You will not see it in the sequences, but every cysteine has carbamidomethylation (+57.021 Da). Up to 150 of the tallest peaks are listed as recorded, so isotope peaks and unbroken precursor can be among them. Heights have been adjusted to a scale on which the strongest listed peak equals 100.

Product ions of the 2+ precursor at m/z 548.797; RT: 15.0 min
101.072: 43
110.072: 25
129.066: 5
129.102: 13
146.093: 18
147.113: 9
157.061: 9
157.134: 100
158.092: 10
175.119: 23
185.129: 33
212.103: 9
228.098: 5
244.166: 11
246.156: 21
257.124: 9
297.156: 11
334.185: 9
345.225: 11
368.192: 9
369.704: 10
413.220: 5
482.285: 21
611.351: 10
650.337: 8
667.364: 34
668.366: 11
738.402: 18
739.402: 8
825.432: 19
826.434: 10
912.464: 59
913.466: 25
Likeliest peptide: ALSSAGQHVAR 0.99
Modifications: none
Formula: C45H77N17O15
Theoretical neutral mass: 1095.5785 Da
Bond coverage: 8 of 10
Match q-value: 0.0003
From protein: Basement membrane-specific heparan sulfate proteoglycan core protein (Hspg2, Q05793)
Protein's organism: Mus musculus
Neutral mass: 1095.579 Da
Stretches of unproven order: A1-L2, G6-Q7
Fragment matches: 157.13 [a2] | 912.46 [y9] | 101.07 [immonium Q] | 667.36 [y6] | 185.13 [b2] | 913.47 [y9+i] | 110.07 [immonium H] | 175.12 [y1] | 482.29 [y4] | 246.16 [y2] | 825.43 [y8] | 738.40 [y7] | 345.23 [y3] | 244.17 [a3] | 668.37 [y6+i] | 158.09 [y1-NH3] | 826.43 [y8+i] | 369.70 [y7^2] | 257.12 [int(AGQ)] | 334.19 [y6^2] | 650.34 [y6-NH3] | 739.40 [y7+i] | 129.07 [int(AG)] | 413.22 [y8^2]

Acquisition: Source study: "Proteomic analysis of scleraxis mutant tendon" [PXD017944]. Species: Mus musculus. Experimental condition: material: plantaris tendon; genotype: wild type; treatment: mechanical overload; time: 14 days overload; extract: 4 M guanidine-HCl soluble fraction. Enzyme: trypsin. What were the spectra measured on? Q Exactive.